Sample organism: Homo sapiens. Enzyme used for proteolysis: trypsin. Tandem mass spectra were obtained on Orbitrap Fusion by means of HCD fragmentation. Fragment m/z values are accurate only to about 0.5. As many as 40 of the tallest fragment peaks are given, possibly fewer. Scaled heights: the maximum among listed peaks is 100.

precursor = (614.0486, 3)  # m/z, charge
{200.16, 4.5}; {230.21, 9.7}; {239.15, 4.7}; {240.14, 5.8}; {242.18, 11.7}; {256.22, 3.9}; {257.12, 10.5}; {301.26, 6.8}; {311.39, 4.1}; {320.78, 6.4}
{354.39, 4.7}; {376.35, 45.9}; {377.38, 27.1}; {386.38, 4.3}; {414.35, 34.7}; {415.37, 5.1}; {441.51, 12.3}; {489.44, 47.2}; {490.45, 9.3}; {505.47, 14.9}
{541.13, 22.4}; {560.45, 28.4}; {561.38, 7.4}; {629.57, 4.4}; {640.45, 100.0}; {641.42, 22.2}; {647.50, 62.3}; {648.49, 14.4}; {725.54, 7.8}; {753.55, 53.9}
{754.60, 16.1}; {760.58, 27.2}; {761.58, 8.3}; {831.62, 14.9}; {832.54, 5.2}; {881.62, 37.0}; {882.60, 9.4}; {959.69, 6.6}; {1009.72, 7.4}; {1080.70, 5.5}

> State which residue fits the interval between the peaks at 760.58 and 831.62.
The distance between the peaks is 71.04, which fits the residue mass of alanine (A), 71.04.

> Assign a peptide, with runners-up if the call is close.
{"[+229.1629]-ALPELQQALSALK[+229.1629]": "99%"}

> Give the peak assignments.
256.22 (b3^2), 301.26 (b1), 320.78 (b4^2), 376.35 (y1), 386.38 (a2), 414.35 (b2), 415.37 (b2+i), 441.51 (b6^2), 489.44 (y2), 490.45 (y2+i), 505.47 (b7^2), 541.13 (b8^2), 560.45 (y3), 561.38 (y3+i), 629.57 (y4-H2O), 640.45 (b4), 641.42 (b4+i), 647.50 (y4), 648.49 (y4+i), 725.54 (a5), 753.55 (b5), 754.60 (b5+i), 760.58 (y5), 761.58 (y5+i), 831.62 (y6), 832.54 (y6+i), 881.62 (b6), 882.60 (b6+i), 959.69 (y7), 1009.72 (b7), 1080.70 (b8)

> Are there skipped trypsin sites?
Missed cleavages: none.